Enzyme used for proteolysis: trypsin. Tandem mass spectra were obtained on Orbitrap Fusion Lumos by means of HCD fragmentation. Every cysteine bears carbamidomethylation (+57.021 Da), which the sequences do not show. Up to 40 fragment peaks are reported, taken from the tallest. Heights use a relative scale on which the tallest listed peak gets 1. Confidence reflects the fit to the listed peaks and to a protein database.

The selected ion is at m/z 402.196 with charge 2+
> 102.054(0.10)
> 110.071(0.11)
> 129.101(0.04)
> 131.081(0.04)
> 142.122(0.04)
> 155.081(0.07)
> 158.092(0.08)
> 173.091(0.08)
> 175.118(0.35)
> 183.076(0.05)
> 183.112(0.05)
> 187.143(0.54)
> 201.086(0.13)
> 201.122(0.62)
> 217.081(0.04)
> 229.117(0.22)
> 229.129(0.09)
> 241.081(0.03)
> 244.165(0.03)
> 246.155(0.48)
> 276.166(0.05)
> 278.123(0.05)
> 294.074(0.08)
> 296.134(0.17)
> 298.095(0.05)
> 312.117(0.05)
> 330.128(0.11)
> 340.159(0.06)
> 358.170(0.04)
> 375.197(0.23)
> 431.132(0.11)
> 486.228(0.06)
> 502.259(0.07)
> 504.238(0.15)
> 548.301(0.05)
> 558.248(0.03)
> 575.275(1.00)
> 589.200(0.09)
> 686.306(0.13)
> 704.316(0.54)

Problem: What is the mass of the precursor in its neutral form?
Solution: Taking the proton mass 1.00728 off the m/z and then multiplying by 2 gives 802.377 Da.

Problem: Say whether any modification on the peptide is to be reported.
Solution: Nope.

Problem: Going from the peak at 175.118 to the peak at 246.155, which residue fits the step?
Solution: Observed difference: 71.037. Matching residue: alanine (A). Residue mass: 71.037.

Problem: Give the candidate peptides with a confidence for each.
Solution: VEAEEAR
P(correct): 99%

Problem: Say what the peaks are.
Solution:
575.275: y5
201.122: a2
704.316: y6
246.155: y2
175.118: y1
375.197: y3
229.117: b2
504.238: y4
686.306: y6-H2O
201.086: int EA
330.128: int EAE
102.054: immonium E
229.129: y2-NH3
158.092: y1-NH3
173.091: int EA-CO
486.228: y4-H2O
312.117: int EAE-H2O
183.076: int EA-H2O
358.170: y3-NH3

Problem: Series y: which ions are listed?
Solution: y1, y2, y3, y4, y5 and y6.

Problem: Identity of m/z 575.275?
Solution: The signal at m/z 575.275 is annotated y5: the last 5 residues (AEEAR), charge 1+.